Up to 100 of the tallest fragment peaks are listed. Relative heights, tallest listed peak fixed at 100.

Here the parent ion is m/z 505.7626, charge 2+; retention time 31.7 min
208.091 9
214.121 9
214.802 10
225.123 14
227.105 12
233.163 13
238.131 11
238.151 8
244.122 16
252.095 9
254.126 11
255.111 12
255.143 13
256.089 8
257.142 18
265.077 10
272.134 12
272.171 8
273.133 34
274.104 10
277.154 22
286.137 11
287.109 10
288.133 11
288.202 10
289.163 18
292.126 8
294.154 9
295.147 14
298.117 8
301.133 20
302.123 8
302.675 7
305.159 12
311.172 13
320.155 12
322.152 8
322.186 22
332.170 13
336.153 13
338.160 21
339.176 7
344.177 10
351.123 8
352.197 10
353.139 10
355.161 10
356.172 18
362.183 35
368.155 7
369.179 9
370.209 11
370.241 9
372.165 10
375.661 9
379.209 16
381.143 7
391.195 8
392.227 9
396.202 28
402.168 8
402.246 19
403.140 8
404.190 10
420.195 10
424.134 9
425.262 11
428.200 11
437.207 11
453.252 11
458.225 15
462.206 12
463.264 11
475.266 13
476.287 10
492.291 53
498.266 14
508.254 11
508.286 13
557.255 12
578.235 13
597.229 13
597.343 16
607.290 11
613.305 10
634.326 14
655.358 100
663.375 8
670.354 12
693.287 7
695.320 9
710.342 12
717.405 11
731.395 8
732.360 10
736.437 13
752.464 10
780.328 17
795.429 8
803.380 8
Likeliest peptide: FAHYLGFR
Probability correct: 0.98
Calculated mass: 1009.5134 Da; Precursor error: -2.7 ppm; Bonds covered: 4 of 7; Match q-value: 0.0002; Precursor neutral mass: 1009.511 Da; Order not fixed by the main ion series: F1-H3, F7-R8
What each peak is: [(305.159, "y(2)-NH3"), (322.186, "y(2)"), (338.160, "b(3)-H2O"), (356.172, "b(3)"), (362.183, "y(3)-NH3"), (372.165, "int AHY"), (379.209, "y(3)"), (475.266, "y(4)-NH3"), (492.291, "y(4)"), (655.358, "y(5)")]

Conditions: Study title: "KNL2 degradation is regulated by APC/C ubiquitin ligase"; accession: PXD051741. The sample derives from Arabidopsis thaliana. Experimental condition: extract: IgG bead affinity purification, in-gel tryptic digest. Protease: trypsin. Instrument of acquisition: maXis.